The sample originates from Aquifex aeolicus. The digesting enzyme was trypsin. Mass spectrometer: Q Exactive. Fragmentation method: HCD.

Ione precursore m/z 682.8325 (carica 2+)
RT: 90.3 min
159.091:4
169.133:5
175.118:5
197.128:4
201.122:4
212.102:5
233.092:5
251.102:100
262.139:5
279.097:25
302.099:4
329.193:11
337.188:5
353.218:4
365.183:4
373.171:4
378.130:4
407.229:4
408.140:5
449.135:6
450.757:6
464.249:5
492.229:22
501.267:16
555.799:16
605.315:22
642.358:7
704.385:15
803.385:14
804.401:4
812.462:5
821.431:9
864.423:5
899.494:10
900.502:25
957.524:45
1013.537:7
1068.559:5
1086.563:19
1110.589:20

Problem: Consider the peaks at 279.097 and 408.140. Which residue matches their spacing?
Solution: Spacing 129.043 -> glutamate (E), residue mass 129.043.

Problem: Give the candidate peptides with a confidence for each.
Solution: DYEGPVVITEDK
Posterior probability: 99%

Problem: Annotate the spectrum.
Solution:
mz,ion
262.14,y2
492.23,y4
605.32,y5
704.39,y6
900.50,y8
450.76,y8^2
957.52,y9
1086.56,y10
279.10,b2
408.14,b3
373.17,y3-H2O
1068.56,y10-H2O
251.10,a2
169.13,int. PV-CO
197.13,int. PV
353.22,int. GPVV

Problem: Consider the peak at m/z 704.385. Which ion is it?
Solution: What appears at m/z 704.385 is y6, namely the last 6 residues (VITEDK), charge 1+.

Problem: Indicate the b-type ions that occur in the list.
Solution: b2 and b3.

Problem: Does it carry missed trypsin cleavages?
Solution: Zero missed sites.